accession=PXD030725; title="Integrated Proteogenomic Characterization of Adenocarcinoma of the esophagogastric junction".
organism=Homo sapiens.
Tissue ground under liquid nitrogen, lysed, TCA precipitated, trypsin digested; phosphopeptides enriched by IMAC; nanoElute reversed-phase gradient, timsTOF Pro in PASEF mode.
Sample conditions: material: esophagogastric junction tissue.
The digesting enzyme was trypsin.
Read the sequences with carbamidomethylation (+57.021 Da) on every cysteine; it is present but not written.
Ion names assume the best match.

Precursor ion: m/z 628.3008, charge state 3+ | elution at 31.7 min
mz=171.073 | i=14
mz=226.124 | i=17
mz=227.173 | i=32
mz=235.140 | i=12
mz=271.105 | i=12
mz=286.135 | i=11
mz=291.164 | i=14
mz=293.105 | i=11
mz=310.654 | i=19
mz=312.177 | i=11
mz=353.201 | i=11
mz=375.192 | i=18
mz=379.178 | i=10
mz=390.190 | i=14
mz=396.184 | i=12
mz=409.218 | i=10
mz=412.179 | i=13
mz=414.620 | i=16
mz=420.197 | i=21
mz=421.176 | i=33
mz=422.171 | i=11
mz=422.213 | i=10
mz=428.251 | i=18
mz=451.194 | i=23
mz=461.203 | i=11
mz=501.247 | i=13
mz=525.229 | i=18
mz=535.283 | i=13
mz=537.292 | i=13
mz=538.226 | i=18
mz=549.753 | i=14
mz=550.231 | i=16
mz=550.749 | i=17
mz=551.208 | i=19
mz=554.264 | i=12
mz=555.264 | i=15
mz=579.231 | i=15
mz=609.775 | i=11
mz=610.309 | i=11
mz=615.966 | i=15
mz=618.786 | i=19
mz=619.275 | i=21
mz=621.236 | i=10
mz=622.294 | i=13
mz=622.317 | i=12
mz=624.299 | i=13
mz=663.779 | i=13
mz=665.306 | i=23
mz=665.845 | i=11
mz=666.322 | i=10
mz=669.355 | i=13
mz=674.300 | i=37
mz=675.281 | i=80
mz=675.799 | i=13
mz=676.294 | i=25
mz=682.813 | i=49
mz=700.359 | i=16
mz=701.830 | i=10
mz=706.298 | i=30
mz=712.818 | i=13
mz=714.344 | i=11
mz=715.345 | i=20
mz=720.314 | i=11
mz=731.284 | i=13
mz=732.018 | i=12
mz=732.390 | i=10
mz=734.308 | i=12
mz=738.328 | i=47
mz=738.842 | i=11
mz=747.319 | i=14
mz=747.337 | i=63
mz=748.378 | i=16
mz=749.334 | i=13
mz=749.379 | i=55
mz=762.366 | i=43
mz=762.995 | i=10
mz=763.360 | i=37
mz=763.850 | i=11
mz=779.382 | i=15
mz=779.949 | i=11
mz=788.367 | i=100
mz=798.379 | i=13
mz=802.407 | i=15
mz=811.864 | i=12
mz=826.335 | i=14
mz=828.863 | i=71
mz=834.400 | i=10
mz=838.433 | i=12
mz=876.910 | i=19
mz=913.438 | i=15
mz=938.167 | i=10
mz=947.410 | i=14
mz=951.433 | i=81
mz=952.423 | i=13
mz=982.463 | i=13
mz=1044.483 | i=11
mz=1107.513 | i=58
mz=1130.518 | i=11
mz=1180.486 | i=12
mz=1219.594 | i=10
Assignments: 451.194 is y4+, 538.226 is y5+, 675.281 is y6+, 788.367 is y7+, 951.433 is y8+, 1107.513 is y10+, 554.264 is y10++, 618.786 is y11++, 682.813 is y12++, 747.337 is y13++, 828.863 is y14++, 227.173 is b2+, 609.775 is y11-H2O++, 674.300 is y12-NH3++, 738.328 is y13-H2O++, 876.910 is y15-NH3++, 622.294 is precursor-H2O+++, 286.135 is internal EGV
Proposed sequence: IIYEQEGVYIHSSCGK - 0.99
Mods: only the fixed ones | Theoretical neutral mass: 1881.8931 Da | Share of listed intensity explained: 37% | Observed mass: 1881.881 Da